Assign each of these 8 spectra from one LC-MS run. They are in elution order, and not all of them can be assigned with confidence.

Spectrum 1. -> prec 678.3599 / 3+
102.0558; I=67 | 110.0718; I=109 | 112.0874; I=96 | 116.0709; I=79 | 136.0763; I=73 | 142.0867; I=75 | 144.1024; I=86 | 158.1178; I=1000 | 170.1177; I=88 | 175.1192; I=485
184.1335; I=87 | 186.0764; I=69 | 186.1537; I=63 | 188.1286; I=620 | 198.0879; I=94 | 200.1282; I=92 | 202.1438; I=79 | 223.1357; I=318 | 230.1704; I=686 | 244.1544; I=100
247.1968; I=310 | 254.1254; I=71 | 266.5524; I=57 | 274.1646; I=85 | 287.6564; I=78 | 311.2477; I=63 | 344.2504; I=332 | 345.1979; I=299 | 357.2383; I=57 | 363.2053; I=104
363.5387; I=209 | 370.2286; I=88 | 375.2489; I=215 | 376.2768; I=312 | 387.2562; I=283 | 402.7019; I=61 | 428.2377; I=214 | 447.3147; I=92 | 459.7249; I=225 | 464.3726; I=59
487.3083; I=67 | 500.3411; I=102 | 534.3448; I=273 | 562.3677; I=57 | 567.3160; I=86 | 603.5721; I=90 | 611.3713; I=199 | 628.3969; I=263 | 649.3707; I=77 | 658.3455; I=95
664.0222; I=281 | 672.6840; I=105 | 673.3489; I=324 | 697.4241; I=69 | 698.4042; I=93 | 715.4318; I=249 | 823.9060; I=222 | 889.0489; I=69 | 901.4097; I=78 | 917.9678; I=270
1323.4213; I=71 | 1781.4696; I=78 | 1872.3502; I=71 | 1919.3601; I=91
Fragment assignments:
ion	m/z
y1 +R	175.1192
y3++ +NR	223.1357
y4++ +E	287.6564
y6++ +TE	402.7019
y7++ +N	459.7249
y14++	823.9060
b1 +(tmt)-R(cit)	387.2562
b2 +L	500.3411
b3 +Q	628.3969
b4 +S	715.4318
y3-NH3	428.2377
y7-NH3	901.4097
b3-NH3	611.3713
b4-H2O	697.4241
b4-NH3	698.4042
p-NH3+++	672.6840
imm(E)	102.0558
imm(R-NH3)	112.0874
intact tag	230.1704
Interpretation: (tmt)-R(cit)LQSIGTENTEENRR
Confidence in the match: probable
PTMs: a TMT 6/10/11-plex tag on the N-terminus and citrullination on R1 | Elemental formula: C79[13C]4H142N27[15N]O31 | Theoretical neutral mass: 2032.0500 Da

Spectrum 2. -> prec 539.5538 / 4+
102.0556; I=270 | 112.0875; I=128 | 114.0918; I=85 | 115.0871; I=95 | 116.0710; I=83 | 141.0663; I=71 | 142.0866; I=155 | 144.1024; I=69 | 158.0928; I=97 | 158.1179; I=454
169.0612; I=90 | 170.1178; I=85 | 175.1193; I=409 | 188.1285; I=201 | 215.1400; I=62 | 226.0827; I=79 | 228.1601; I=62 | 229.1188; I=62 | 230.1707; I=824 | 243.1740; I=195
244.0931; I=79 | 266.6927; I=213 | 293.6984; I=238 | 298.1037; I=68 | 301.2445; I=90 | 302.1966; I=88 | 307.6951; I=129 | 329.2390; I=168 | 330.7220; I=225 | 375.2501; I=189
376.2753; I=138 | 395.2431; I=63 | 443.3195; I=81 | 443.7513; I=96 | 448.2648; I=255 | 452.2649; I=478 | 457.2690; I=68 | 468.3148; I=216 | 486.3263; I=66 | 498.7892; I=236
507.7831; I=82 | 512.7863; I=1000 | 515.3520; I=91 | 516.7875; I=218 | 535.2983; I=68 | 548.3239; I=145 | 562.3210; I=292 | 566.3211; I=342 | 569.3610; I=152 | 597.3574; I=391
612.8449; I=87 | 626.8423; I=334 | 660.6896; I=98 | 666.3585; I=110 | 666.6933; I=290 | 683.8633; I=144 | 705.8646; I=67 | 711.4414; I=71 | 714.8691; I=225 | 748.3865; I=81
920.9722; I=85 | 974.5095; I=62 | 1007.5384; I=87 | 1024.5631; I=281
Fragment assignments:
ion	m/z
y1 +R	175.1193
y2++ +K(tmt)	266.6927
y3++ +Q	330.7220
y4++ +E	395.2431
y5++ +N	452.2649
y6++ +E	516.7875
y7++ +V	566.3211
y10++ +E(-h2o)GE	714.8691
b1 +(tmt)-V	329.2390
b2++ +R	243.1740
b3++ +E	307.6951
b6++ +LE(-h2o)G	448.2648
b7 +E	1024.5631
b7++	512.7863
b8++ +V	562.3210
b9++ +E	626.8423
b10++ +N	683.8633
b11++ +E	748.3865
y1-NH3	158.0928
y2-NH3	515.3520
y5-NH3++	443.7513
y6-H2O++	507.7831
y10-H2O++	705.8646
b2-NH3	468.3148
b3-NH3	597.3574
b7-NH3	1007.5384
a1	301.2445
p-NH3++++	535.2983
internal-E(-h2o)G-CO	141.0663
internal-E(-h2o)G	169.0612
internal-EN-H2O	226.0827
internal-EV	229.1188
internal-EN	244.0931
internal-E(-h2o)GE	298.1037
internal-QK(tmt)	486.3263
imm(E)	102.0556
imm(R-NH3)	112.0875
intact tag	230.1707
Interpretation: (tmt)-VRELE(-h2o)GEVENEQK(tmt)R
Confidence in the match: uncertain
Runners-up: (tmt)-VRELEGE(-h2o)VENEQK(tmt)R - uncertain
Too few site-determining ions to place the modification firmly.

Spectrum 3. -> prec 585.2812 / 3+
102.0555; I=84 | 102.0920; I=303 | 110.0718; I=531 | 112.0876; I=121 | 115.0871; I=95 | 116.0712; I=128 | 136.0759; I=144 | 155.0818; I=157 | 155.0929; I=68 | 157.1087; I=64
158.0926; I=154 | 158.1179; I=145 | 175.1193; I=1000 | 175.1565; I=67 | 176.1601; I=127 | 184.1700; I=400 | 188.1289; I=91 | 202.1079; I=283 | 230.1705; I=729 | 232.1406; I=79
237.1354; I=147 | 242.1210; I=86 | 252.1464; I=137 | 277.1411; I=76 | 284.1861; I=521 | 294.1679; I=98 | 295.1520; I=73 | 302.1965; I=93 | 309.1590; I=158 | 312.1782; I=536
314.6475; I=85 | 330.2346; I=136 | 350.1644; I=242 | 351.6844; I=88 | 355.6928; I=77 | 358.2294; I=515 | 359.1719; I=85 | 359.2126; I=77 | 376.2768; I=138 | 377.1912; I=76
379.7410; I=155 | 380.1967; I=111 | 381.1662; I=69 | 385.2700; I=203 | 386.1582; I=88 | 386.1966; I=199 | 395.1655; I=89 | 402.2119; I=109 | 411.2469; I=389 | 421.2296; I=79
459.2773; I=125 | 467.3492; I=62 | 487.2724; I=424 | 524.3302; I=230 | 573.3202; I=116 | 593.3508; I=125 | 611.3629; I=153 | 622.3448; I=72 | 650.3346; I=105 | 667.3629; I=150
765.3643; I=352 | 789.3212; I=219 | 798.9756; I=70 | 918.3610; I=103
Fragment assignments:
ion	m/z
y1 +R	175.1193
y2 +H	312.1782
y3 +V	411.2469
y4 +I	524.3302
y5 +S	611.3629
b1 +(tmt)-Q	358.2294
b2 +E	487.2724
b3 +Y	650.3346
b4 +D(al)	789.3212
b5 +E	918.3610
y1-H2O	157.1087
y1-NH3	158.0926
y2-H2O	294.1679
y2-NH3	295.1520
y5-H2O	593.3508
a1	330.2346
a2	459.2773
a3	622.3448
internal-GP	155.0818
internal-VH	237.1354
imm(E)	102.0555
imm(H)	110.0718
imm(R-NH3)	112.0876
imm(Y)	136.0759
intact tag	230.1705
Interpretation: (tmt)-QEYDEAGPSIVHR and an aluminium ion in place of three protons (+23.958 Da), position not fixed by the fragments
Confidence in the match: probable

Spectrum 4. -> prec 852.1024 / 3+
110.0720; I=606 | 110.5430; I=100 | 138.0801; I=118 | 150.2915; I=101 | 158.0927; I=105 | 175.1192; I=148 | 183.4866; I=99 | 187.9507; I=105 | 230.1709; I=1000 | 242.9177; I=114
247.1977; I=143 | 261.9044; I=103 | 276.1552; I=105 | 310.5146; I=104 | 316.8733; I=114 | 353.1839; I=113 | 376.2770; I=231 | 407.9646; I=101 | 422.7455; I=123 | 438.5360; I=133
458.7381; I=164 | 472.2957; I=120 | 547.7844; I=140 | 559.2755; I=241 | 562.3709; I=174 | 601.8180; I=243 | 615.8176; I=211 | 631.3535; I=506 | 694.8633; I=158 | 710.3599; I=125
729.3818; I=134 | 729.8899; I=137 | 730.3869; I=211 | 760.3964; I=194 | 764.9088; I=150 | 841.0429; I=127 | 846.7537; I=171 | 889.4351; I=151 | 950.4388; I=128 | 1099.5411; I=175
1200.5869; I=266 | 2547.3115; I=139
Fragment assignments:
ion	m/z
y1 +R	175.1192
y5	631.3535
y6 +E	760.3964
y7 +E	889.4351
b6++	458.7381
b8++ +SN	559.2755
b9++ +L	615.8176
b12++ +VGA	729.3818
y1-NH3	158.0927
b8-H2O	1099.5411
imm(H)	110.0720
intact tag	230.1709
b12++ iso1	729.8899
b12++ iso2	730.3869
Interpretation: (tmt)-QSAERN(deam)SNLVGAAHEELQQSR
Confidence in the match: uncertain
Runners-up: (tmt)-Q(deam)SAERNSNLVGAAHEELQQSR - outside chance; (tmt)-QSAERNSN(deam)LVGAAHEELQQSR - outside chance
Too few site-determining ions to place the modification firmly.

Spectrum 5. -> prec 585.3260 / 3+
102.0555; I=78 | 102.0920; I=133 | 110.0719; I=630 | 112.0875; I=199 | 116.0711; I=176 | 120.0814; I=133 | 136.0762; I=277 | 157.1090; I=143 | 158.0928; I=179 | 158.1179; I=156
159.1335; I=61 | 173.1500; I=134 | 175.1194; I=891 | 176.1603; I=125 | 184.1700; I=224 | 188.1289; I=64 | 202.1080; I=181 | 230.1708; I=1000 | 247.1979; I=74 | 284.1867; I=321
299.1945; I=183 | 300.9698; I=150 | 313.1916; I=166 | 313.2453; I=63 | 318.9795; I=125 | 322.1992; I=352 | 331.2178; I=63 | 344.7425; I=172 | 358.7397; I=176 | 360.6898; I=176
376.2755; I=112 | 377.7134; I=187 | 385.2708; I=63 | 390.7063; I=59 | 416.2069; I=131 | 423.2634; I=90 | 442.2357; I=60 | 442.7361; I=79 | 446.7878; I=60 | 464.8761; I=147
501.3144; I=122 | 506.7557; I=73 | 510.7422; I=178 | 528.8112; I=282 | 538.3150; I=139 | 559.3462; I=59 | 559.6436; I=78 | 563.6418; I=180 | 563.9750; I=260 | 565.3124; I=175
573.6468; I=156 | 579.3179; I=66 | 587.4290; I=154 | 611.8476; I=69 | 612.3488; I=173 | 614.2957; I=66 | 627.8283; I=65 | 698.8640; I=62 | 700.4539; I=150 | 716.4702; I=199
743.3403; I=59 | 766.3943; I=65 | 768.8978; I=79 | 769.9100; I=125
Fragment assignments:
ion	m/z
y1 +R	175.1194
y5	501.3144
b1 +(tmt)-K(tmt)	587.4290
b2 +E	716.4702
b2++	358.7397
b3++ +E	423.2634
b4++ +E(k)	506.7557
y1-H2O	157.1090
y1-NH3	158.0928
y6-NH3	612.3488
y9-H2O++	510.7422
p-H2O+++	579.3179
imm(E)	102.0555
imm(R-NH3)	112.0875
intact tag	230.1708
Interpretation: (tmt)-K(tmt)EEELQAALAR, carrying a potassium ion in place of a proton (+37.956 Da) at an undetermined site
Confidence in the match: probable

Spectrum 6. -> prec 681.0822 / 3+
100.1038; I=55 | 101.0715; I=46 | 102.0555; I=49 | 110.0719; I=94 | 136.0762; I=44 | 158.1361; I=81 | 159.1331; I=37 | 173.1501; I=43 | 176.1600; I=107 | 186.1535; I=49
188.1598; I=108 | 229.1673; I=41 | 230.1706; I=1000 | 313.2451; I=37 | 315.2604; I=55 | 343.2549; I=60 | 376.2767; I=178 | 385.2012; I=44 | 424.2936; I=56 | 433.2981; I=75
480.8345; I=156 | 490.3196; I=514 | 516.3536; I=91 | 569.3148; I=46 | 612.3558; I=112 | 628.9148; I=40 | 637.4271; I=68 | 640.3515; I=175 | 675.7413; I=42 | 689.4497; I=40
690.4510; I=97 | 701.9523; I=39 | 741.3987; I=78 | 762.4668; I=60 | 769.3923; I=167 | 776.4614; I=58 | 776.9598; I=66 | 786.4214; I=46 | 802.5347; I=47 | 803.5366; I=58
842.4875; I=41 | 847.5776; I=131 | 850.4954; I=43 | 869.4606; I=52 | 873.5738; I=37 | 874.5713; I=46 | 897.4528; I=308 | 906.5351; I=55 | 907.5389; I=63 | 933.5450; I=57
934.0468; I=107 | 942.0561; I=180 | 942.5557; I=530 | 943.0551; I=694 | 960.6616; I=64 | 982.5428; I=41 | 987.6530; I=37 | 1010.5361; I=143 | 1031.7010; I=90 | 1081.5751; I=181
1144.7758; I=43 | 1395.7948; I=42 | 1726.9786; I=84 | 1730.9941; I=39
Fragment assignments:
ion	m/z
y1 +K(tmt)	376.2767
y2 +G	433.2981
y3 +G	490.3196
y4 +K(tmt)	847.5776
y4++	424.2936
y5 +L	960.6616
y5++	480.8345
y6 +A	1031.7010
y6++	516.3536
y7 +L	1144.7758
b1 +(tmt)-L	343.2549
b3 +D(-h2o)E	569.3148
b4 +A	640.3515
b5 +E	769.3923
b6 +Q	897.4528
b7 +L	1010.5361
b8 +A	1081.5751
b10++ +LK(tmt)	776.4614
a1	315.2604
a4	612.3558
a5	741.3987
a6	869.4606
a7	982.5428
imm(Q)	101.0715
imm(E)	102.0555
intact tag	230.1706
b10++ iso1	776.9598
Interpretation: (tmt)-LD(-h2o)EAEQLALK(tmt)GGK(tmt)
Confidence in the match: uncertain
Runners-up: (tmt)-LD(-h2o)EAEQIALK(tmt)GGK(tmt) - uncertain; (tmt)-LDE(-h2o)AEQLALK(tmt)GGK(tmt) - outside chance

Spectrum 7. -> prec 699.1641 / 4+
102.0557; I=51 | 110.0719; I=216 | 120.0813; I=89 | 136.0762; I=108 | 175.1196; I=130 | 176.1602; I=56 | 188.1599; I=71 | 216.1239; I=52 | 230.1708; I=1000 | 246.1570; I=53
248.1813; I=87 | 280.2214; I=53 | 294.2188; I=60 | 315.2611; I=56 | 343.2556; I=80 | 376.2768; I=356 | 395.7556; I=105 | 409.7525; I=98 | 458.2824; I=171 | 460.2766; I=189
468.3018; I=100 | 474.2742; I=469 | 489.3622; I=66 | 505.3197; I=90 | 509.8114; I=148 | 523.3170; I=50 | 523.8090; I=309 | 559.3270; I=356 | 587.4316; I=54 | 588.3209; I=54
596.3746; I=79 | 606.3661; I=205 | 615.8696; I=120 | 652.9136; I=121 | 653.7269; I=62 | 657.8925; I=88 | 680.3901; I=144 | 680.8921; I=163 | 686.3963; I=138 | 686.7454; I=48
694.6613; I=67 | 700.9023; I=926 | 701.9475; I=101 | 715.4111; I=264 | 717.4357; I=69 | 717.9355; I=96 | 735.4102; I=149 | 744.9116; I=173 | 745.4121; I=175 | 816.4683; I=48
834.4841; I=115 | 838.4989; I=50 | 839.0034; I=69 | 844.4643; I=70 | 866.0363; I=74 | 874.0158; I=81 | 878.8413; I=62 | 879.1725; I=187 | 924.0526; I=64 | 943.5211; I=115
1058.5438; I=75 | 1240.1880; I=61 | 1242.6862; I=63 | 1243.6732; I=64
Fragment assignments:
ion	m/z
y1 +K(tmt)	376.2768
y2 +E	505.3197
y3 +T	606.3661
y4 +E	735.4102
y5 +V	834.4841
y6++ +K(tmt)	596.3746
y7++ +I	652.9136
y8++ +E	717.4357
y10++ +LE	838.4989
y11++ +A	874.0158
b1 +(tmt)-K(tmt)	587.4316
b1++	294.2188
b3++ +AC(cam)	409.7525
b4++ +E	474.2742
b5++ +V	523.8090
b6++ +A	559.3270
b7++ +L	615.8696
b8++ +E	680.3901
b9++ +E	744.9116
b11+++ +IK(tmt)	653.7269
b12+++ +V	686.7454
y5-H2O	816.4683
p-NH3++++	694.6613
imm(E)	102.0557
intact tag	230.1708
b8++ iso1	680.8921
y8++ iso1	717.9355
b9++ iso1	745.4121
y10++ iso1	839.0034
Interpretation: (tmt)-K(tmt)AC(cam)EVALEEIK(tmt)VETEK(tmt) at M+1
Confidence in the match: secure
PTMs: a TMT 6/10/11-plex tag on the N-terminus, a TMT 6/10/11-plex tag on K1, carbamidomethylation on C3, a TMT 6/10/11-plex tag on K11 and a TMT 6/10/11-plex tag on K16 | Elemental formula: C112[13C]16H218N24[15N]4O37S | Theoretical neutral mass: 2791.6177 Da

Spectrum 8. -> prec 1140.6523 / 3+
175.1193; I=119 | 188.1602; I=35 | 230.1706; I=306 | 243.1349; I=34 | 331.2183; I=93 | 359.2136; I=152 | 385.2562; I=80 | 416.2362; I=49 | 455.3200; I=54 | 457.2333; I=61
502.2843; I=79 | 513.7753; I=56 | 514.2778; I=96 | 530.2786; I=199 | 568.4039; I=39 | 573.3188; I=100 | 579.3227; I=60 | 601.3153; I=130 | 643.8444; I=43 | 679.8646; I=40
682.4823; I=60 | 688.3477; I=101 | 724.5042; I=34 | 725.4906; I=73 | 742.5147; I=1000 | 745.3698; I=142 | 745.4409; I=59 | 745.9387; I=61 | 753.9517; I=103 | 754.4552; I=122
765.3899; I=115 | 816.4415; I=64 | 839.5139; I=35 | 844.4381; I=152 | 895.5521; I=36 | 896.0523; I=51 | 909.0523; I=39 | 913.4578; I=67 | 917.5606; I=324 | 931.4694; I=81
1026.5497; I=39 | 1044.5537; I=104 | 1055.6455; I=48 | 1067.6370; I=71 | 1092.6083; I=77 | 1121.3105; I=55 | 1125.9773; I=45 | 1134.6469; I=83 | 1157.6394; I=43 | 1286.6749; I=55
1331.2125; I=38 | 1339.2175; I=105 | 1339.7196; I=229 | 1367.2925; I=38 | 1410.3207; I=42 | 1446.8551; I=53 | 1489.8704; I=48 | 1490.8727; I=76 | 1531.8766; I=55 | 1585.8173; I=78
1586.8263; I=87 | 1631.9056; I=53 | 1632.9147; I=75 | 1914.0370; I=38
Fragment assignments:
ion	m/z
y1 +R	175.1193
y3 +PL	385.2562
y4 +K(tmt)	742.5147
y7 +PTD	1055.6455
y11++	753.9517
y14++ +TIL	917.5606
b1 +(tmt)-E	359.2136
b2 +G	416.2362
b3 +N	530.2786
b4 +A	601.3153
b5 +S	688.3477
b6 +G	745.3698
b7 +V	844.4381
b8 +S	931.4694
b9 +L	1044.5537
b10 +L	1157.6394
b11 +E	1286.6749
b14 +ALD	1585.8173
b24++	1339.2175
y4-H2O	724.5042
y4-NH3	725.4906
y11-NH3	1489.8704
y11-NH3++	745.4409
y14-NH3++	909.0523
b8-H2O	913.4578
b9-H2O	1026.5497
b12-H2O	1339.7196
a1	331.2183
a3	502.2843
a4	573.3188
a7	816.4415
p-NH3+++	1134.6469
internal-LE	243.1349
internal-K(tmt)P	455.3200
internal-K(tmt)PL	568.4039
intact tag	230.1706
y11-NH3++ iso1	745.9387
y11++ iso1	754.4552
y11-NH3 iso1	1490.8727
b14 iso1	1586.8263
Interpretation: (tmt)-EGNASGVSLLEALDTILPPTRPTDK(tmt)PLR at M+1
Confidence in the match: probable
PTMs: a TMT 6/10/11-plex tag on the N-terminus and a TMT 6/10/11-plex tag on K25 | Elemental formula: C145[13C]8H258N38[15N]2O47 | Theoretical neutral mass: 3417.9237 Da

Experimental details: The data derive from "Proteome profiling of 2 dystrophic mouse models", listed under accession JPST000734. The analysed material came from Mus musculus. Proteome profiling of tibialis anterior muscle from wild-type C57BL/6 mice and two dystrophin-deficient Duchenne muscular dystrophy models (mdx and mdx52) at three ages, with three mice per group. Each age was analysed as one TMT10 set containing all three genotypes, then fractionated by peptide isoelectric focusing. Conditions of this sample: strain: C57BL/6 background; material: tibialis anterior muscle; health: mixed: healthy and Duchenne muscular dystrophy models; time: 80 weeks of age; multiplexed genotypes: wild type, mdx, mdx52 (3 mice each); fraction: IEF fraction 66. Enzyme: trypsin. MS instrument: Q Exactive | fragmentation: HCD.